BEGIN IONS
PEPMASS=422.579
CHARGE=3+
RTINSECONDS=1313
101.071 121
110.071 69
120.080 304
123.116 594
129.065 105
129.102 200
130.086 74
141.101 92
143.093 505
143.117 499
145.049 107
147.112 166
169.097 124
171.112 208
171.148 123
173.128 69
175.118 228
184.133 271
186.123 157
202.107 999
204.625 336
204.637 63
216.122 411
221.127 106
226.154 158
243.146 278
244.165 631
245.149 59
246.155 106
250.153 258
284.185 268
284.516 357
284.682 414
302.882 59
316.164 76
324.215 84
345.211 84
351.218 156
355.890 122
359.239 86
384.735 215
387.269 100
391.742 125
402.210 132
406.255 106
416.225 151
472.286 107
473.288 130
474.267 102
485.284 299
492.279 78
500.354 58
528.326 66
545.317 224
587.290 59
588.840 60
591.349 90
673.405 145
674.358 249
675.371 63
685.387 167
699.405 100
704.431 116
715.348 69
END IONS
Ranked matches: {"AGTFK(cam)LVFTPK": "fair, 70%", "something unlisted": "speculative, 30%"}
Matched peaks:
ion	m/z
a2	101.071
Imm-F	120.080
b2	129.065
y1-H2O	129.102
y1-NH3	130.086
y1	147.112
y2-H2O	226.154
y2	244.165
y3	345.211
y4-H2O	474.267
y4	492.279
y10-H2O²⁺	588.840
y5	591.349
y6	704.431

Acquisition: Taxonomy: Mus musculus. Experimental condition: treatment: anti-DBT antibody pull-down. Peptides were generated by digestion with trypsin. Data were collected with HCD fragmentation on Q Exactive.